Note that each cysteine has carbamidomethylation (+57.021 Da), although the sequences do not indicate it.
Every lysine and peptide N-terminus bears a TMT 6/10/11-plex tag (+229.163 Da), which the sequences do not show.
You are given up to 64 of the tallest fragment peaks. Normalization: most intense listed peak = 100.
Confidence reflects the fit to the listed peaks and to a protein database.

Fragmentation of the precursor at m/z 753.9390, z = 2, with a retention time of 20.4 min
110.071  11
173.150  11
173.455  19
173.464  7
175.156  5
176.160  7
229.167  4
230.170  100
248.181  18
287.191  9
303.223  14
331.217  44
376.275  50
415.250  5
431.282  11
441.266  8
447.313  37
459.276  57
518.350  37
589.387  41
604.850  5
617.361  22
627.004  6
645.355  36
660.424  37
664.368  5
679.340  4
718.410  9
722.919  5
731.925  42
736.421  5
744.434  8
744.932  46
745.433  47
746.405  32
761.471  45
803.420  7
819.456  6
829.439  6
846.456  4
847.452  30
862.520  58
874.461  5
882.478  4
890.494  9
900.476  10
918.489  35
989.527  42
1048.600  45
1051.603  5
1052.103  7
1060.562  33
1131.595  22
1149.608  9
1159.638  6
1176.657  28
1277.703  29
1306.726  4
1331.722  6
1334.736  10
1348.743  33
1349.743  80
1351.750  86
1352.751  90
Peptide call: TQWTTAAAAK
How sure: 99%
Chemical formula: C62[13C]8H113N15[15N]2O19 | Monoisotopic mass: 1505.8608 Da | Error: +1.8 ppm | Share of listed intensity explained: 64% | Bond coverage: 9 of 9
Fragment ions:
* 230.17 = whole tag
* 303.22 = a1+
* 331.22 = b1+
* 376.28 = y1+
* 431.28 = a2+
* 441.27 = b2-H2O+
* 447.31 = y2+
* 459.28 = b2+
* 518.35 = y3+
* 589.39 = y4+
* 617.36 = a3+
* 645.36 = b3+
* 660.42 = y5+
* 718.41 = a4+
* 744.93 = precursor-H2O++
* 745.43 = precursor-H2O++ iso1
* 746.41 = b4+
* 761.47 = y6+
* 819.46 = a5+
* 829.44 = b5-H2O+
* 847.45 = b5+
* 862.52 = y7+
* 890.49 = a6+
* 900.48 = b6-H2O+
* 918.49 = b6+
* 989.53 = b7+
* 1048.60 = y8+
* 1060.56 = b8+
* 1131.60 = b9+
* 1159.64 = y9-NH3+
* 1176.66 = y9+

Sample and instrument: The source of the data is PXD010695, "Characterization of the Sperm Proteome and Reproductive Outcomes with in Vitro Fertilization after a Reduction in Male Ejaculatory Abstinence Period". Sample organism: Homo sapiens. The sample: material: sperm from semen; clinical group: normal. Enzyme: trypsin. Fragmentation was carried out by HCD, with Orbitrap Fusion as the instrument.